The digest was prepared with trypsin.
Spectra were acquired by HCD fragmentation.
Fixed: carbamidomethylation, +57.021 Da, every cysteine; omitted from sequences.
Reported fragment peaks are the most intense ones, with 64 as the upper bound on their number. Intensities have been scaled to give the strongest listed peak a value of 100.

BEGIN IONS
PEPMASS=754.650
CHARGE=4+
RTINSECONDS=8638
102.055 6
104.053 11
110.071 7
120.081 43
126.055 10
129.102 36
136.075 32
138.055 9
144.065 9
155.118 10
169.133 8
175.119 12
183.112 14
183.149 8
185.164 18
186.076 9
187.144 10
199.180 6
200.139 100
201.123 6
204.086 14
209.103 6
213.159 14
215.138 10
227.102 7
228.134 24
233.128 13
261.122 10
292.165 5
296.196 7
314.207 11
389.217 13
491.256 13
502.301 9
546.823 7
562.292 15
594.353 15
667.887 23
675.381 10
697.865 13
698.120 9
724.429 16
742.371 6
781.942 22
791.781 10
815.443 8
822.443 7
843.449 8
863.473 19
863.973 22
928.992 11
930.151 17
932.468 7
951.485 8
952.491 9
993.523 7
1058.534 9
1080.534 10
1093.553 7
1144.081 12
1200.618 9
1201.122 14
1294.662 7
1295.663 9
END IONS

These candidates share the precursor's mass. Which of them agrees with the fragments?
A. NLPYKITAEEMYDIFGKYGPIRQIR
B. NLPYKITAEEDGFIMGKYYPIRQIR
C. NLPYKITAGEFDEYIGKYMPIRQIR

Option A: NLPYKITAEEMYDIFGKYGPIRQIR. Matched b and y ion counts: 14 for A, 9 for B and 7 for C.

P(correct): 0.99
Labelled peaks:
ion	m/z
a2	200.14
F immonium	120.08
Y immonium	136.08
b2	228.13
y11++	667.89
y13++	781.94
y14++ isotope	863.97
y14++	863.47
y23+++	930.15
y12++	724.43
y10++	594.35
y20++ isotope	1201.12
int PY-CO	233.13
int PYK	389.22
y23++++	697.87
y19++	1144.08
y1	175.12
y15++	928.99
M immonium	104.05
int IT-CO	187.14
int PY	261.12
int IT	215.14
int LPYK	502.30
y23++++ isotope	698.12
y20++	1200.62
y21+++	843.45
y18++	1093.55
y16++	993.52
E immonium	102.06
int YK	292.17